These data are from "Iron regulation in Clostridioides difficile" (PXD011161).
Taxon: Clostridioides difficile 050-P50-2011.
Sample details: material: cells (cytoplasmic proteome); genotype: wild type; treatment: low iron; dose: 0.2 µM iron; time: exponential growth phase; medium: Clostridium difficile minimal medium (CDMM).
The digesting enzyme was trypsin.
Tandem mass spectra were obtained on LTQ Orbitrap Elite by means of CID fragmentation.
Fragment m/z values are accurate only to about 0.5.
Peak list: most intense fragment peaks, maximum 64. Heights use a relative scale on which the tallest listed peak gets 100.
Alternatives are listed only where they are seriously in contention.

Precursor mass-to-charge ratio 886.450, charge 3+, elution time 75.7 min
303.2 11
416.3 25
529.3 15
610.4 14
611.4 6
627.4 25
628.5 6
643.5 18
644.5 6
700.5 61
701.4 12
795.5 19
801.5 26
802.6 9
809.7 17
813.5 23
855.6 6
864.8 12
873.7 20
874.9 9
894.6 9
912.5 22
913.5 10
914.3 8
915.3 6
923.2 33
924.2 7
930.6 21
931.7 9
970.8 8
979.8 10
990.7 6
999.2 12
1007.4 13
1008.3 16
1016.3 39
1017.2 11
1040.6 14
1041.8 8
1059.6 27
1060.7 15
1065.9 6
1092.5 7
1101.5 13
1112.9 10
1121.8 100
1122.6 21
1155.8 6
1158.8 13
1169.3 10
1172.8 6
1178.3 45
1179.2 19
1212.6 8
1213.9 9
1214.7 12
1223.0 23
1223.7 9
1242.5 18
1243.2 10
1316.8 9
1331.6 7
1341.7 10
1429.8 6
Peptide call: NVQDGISVVQTAEGSLEETGNILQR - 99%
PTMs: none | Elemental formula: C110H185N33O43 | Calculated mass: 2656.3304 Da | Bond coverage: 19 of 24 | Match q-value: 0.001 | Measured neutral mass: 2656.328 Da
Annotated peaks:
303.2 11 y2
416.3 25 y3
529.3 15 y4
610.4 14 b6-NH3
611.4 6 b6-NH3 isotope
627.4 25 b6
628.5 6 b6 isotope
643.5 18 y5
644.5 6 y5 isotope
700.5 61 y6
701.4 12 y6 isotope
795.5 19 b8-H2O
801.5 26 y7
802.6 9 y7 isotope
809.7 17 y15²⁺
813.5 23 b8
855.6 6 b17-H2O²⁺
864.8 12 unknown
873.7 20 y16²⁺
874.9 9 unknown
894.6 9 b9-H2O
912.5 22 b9
913.5 10 b9 isotope
914.3 8 unknown
915.3 6 unknown
923.2 33 y17²⁺
924.2 7 unknown
930.6 21 y8
931.7 9 y8 isotope
970.8 8 unknown
979.8 10 b19²⁺
990.7 6 unknown
999.2 12 b20-H2O²⁺
1007.4 13 unknown
1008.3 16 b20²⁺
1016.3 39 y19²⁺
1017.2 11 unknown
1040.6 14 b10
1041.8 8 b10 isotope
1059.6 27 y9
1060.7 15 y9 isotope
1065.9 6 unknown
1092.5 7 unknown
1101.5 13 y21²⁺
1112.9 10 unknown
1121.8 100 b22²⁺
1122.6 21 unknown
1155.8 6 y10-NH3
1158.8 13 y22²⁺
1169.3 10 b23-H2O²⁺
1172.8 6 y10
1178.3 45 b23²⁺
1179.2 19 unknown
1212.6 8 b12
1213.9 9 unknown
1214.7 12 unknown
1223.0 23 y23²⁺
1223.7 9 unknown
1242.5 18 b24²⁺
1243.2 10 unknown
1316.8 9 y12
1331.6 7 unknown
1341.7 10 b13
1429.8 6 unknown